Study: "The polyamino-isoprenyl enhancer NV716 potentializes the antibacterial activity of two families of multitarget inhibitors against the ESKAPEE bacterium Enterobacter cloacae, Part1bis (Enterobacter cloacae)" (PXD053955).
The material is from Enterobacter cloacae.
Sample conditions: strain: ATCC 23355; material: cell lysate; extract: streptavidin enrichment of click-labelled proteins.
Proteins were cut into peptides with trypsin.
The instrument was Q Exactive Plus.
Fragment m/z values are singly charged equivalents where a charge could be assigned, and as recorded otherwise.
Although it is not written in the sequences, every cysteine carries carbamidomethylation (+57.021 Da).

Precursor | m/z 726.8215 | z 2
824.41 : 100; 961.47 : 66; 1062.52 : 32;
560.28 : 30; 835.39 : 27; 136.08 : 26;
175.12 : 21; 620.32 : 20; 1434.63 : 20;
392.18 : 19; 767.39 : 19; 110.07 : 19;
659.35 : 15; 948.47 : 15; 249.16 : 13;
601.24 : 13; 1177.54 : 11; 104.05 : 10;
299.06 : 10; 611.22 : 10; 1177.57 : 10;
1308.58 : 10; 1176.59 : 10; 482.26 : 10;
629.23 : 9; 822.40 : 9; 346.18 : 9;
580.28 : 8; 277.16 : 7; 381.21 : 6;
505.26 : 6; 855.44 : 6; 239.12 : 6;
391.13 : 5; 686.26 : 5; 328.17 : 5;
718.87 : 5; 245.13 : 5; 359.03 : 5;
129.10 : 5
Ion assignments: 175.12 [y1 +R]; 620.32 [y6]; 767.39 [y7 +F]; 824.41 [y8 +G]; 961.47 [y9 +H]; 1062.52 [y10 +T]; 1177.54 [y11 +D]; 1308.58 [y12 +M]; 391.13 [b4]; 629.23 [b6 +TH]; 686.26 [b7 +G]; 611.22 [b6-H2O]; 601.24 [a6]; 239.12 [TH internal]; 104.05 [immonium M]; 110.07 [immonium H]
Top hit: SGMDTHGFGMASVR
Probability correct: 99%
Runners-up: none
Modifications: none
Error: -0.1 ppm
Intensity explained: 56%
Bond coverage: 8 of 13
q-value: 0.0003
Source protein: 2-amino-3-ketobutyrate coenzyme A ligase (kbl, A0A7H8UBI7)
Measured neutral mass: 1451.628 Da
Residues whose order the peaks leave open: S1-G2, G9-V13